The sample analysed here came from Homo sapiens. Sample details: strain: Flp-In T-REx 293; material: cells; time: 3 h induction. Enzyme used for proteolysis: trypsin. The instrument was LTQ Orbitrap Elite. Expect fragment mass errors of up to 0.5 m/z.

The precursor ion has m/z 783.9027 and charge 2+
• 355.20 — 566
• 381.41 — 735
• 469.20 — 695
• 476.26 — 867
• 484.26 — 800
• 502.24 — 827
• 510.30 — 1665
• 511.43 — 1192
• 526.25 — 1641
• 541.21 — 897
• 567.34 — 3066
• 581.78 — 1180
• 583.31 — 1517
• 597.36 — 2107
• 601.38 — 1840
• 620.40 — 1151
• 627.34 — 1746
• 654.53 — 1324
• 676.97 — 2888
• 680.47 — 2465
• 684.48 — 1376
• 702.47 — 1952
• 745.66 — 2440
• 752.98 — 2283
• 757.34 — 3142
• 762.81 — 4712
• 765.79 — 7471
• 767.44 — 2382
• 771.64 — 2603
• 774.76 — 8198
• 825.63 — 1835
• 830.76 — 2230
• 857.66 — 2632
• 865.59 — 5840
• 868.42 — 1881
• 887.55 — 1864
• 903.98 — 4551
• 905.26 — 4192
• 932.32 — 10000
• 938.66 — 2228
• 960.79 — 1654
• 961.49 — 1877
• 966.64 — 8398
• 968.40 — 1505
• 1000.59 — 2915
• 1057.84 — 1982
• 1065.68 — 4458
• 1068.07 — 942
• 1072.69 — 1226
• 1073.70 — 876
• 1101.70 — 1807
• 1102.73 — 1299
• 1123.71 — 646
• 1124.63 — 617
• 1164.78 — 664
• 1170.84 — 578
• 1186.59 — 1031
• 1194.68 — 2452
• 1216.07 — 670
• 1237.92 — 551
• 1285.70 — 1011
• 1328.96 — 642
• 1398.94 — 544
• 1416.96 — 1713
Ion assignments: y9+ (966.64) | precursor-H2O++ (774.76) | y8+ (865.59) | y10+ (1065.68) | y5+ (567.34) | b10+ (1000.59) | y6+ (680.47) | y11+ (1194.68) | b7+ (702.47) | b9+ (887.55) | b6+ (601.38) | y4+ (510.30) | b6-H2O+ (583.31) | b7-H2O+ (684.48) | y12++ (654.53) | b12+ (1186.59) | b13+ (1285.70) | b5+ (502.24) | b5-H2O+ (484.26) | y3+ (381.41) | b4-H2O+ (355.20) | b14-H2O+ (1398.94)
Possible peptides:
1. DGSLEVTGQLGEVMK[Label:2H(4)] [very strong]
Formula: C65H107[2H]4N17O25S
Precursor mass error: -0.0 ppm
Explained intensity: 38%
Observed mass: 1565.791 Da
Order taken from the database: D1-S3, G8-Q9, M14-K15